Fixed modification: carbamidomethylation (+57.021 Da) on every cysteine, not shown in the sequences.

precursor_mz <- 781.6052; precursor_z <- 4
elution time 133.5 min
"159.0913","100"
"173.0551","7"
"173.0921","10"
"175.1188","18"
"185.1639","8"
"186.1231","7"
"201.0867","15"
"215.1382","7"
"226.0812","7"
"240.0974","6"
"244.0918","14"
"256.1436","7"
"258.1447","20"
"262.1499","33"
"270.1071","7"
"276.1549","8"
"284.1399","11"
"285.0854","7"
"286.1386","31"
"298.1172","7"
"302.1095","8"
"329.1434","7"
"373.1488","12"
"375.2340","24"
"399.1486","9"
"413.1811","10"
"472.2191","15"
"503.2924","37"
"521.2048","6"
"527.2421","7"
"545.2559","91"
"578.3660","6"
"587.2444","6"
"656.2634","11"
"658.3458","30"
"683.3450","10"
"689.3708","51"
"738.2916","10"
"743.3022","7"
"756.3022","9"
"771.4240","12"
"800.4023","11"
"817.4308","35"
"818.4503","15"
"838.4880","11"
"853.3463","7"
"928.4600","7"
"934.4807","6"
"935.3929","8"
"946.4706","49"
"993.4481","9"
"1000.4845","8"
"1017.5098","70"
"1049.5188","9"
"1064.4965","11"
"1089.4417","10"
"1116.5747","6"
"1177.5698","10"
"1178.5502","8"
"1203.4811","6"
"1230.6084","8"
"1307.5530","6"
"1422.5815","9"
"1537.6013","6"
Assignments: y_1 +R (175.1188) | y_2 +S (262.1499) | y_3 +I (375.2340) | y_4 +Q (503.2924) | y_5 +W (689.3708) | y_6 +Q (817.4308) | y_7 +E (946.4706) | y_8 +A (1017.5098) | y_9 +V (1116.5747) | y_10 +N (1230.6084) | b_2 +DG (173.0551) | b_3 +L (286.1386) | b_4 +W (472.2191) | b_5 +D (587.2444) | y_6-NH3 (800.4023) | y_7-H2O (928.4600) | y_8-NH3 (1000.4845) | a_3 (258.1447) | int. TA (173.0921) | int. AE (201.0867) | int. EN-H2O (226.0812) | int. EN (244.0918) | int. AEQ (329.1434) | int. WDA (373.1488) | imm W (159.0913)
Sequences that fit: {"DGLWDAFNGYHMGQTAENVAEQWQISR": "very high"}
Intensity explained: 58%
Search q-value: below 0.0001
Precursor neutral mass: 3122.392 Da
Probably mixed in: QFDFMSPWEGADYILPGDEK/3 at m/z 782.35, with y_2 (276.1549) | y_5 (545.2559) | b_6 (756.3022) | y_7 (771.4240) | y_8 (934.4807) | y_9 (1049.5188) | y_11 (1177.5698)

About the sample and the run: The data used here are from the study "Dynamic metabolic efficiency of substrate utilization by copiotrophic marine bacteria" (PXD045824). Organisms in this study: Alteromonas macleodii and Ruegeria pomeroyi DSS-3. Enzymatic digestion was performed using trypsin. Acquired on Orbitrap Fusion.